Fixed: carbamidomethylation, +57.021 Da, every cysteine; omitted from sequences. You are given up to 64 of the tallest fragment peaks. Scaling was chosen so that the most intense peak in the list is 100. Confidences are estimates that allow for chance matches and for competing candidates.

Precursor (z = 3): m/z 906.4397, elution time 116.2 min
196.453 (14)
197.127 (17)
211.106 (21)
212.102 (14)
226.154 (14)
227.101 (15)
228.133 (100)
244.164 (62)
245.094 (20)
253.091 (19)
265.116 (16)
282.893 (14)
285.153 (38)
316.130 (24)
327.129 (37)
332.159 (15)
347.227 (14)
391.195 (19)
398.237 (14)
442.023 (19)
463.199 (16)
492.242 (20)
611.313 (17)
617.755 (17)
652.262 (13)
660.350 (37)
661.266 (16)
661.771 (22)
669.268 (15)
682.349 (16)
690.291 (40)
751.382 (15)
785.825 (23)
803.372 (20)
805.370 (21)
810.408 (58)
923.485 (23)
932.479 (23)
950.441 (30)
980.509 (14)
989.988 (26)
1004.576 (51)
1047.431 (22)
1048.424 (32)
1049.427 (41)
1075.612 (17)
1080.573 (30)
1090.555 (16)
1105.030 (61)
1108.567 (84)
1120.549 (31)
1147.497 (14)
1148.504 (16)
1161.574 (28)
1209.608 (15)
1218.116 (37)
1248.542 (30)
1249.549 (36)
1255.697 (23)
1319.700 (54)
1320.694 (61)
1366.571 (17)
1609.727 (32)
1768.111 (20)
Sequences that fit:
1. ERVPEAQLGQPNDYGLFLSDEDPK, 99%
Monoisotopic mass: 2716.2980 Da
Precursor error: -0.3 ppm
Matched intensity: 31%
Cleavages seen: 11 of 23
Taxon: Sparus aurata
Precursor neutral mass: 2716.297 Da
Assigned peaks: 244.164 = y2, 690.291 = y6, 803.372 = y7, 950.441 = y8, 1120.549 = y10, 1609.727 = y14, 805.370 = y14(2+), 611.313 = b5, 682.349 = b6, 810.408 = b7, 923.485 = b8, 980.509 = b9, 1108.567 = b10, 226.154 = y2-H2O, 1090.555 = b10-H2O, 1080.573 = a10, 327.129 = internal PND

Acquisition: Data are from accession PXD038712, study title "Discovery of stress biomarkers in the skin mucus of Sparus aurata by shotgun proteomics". Sample from Sparus aurata. Sample details: material: skin mucus; treatment: hypoxia. Proteins were cut into peptides with trypsin. The instrument was Q Exactive.